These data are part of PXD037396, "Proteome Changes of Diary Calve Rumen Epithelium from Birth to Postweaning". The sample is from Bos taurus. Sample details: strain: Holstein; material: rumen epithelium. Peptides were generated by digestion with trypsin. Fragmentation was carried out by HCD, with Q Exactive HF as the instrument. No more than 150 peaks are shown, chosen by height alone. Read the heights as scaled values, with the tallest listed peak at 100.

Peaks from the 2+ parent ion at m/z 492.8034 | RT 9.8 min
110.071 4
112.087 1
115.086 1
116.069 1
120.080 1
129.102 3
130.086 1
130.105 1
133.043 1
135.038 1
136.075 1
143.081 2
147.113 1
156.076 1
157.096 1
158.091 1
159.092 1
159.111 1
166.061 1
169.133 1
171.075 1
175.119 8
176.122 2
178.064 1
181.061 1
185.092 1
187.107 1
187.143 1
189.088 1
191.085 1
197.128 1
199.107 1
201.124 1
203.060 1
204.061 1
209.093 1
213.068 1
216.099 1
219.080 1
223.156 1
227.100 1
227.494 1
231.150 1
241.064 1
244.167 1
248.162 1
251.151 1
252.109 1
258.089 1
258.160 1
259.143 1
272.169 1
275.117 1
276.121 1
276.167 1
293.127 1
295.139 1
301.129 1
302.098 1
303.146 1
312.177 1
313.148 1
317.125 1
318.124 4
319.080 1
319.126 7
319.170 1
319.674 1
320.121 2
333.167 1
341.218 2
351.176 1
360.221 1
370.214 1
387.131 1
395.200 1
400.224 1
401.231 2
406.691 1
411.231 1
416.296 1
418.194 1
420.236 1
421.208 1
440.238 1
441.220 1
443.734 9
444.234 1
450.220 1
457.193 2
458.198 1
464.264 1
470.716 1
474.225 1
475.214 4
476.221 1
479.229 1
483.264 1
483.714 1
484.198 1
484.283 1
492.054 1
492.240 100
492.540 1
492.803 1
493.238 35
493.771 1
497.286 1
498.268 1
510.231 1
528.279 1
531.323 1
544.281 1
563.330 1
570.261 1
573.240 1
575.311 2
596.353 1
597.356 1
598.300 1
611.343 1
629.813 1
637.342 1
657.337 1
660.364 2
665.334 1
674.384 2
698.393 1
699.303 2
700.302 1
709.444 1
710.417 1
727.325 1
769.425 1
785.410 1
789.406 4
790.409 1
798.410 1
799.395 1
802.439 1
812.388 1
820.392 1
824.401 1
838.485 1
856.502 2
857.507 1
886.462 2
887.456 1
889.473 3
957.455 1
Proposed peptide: KFLVHNVK
Conf.: 0.90
Lower-ranked matches: -
Molecular formula: C47H77N13O10 | Calculated mass: 983.5916 Da | Precursor mass error: +0.6 ppm | Backbone bonds with an ion: 7 of 7 | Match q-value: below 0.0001 | Source protein: Large ribosomal subunit protein eL32 (RPL32, Q3SZQ6)
Annotation: 110.071 H immonium, 120.080 F immonium, 129.102 y1-H2O, 130.086 y1-NH3, 130.105 y1-H2O iso1, 147.113 y1, 258.160 b2-H2O, 259.143 b2-NH3, 276.167 b2, 360.221 y3, 370.214 b6++, 411.231 b7-NH3++, 420.236 y7-NH3++, 484.283 prec-NH3++, 492.803 prec++, 497.286 y4, 596.353 y5, 597.356 y5 iso1, 709.444 y6, 838.485 b7, 856.502 y7, 857.507 y7 iso1